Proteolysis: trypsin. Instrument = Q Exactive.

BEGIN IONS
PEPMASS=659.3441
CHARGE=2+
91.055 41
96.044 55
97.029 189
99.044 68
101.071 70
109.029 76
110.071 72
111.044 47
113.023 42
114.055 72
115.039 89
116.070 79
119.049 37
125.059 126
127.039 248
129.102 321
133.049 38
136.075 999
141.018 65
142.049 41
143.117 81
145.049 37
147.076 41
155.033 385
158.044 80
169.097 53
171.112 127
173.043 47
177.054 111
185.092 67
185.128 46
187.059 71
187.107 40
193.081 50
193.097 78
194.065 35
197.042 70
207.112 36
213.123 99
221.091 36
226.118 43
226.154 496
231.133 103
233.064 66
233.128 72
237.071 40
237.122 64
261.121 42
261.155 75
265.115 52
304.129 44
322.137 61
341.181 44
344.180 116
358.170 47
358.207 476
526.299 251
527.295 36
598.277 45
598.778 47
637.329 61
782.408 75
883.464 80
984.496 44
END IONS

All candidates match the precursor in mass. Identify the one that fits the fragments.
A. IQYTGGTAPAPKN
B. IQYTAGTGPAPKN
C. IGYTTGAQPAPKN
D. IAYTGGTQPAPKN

C

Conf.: 99%
Peak annotations:
136.075	imm(Y)
358.207	y3
526.299	y5
171.112	b2
143.117	a2
883.464	y9
782.408	y8
261.155	y2
101.071	imm(Q)
637.329	y6-NH3
322.137	int GYT
358.170	int TGAQ
984.496	y10
304.129	int GYT-H2O
341.181	y3-NH3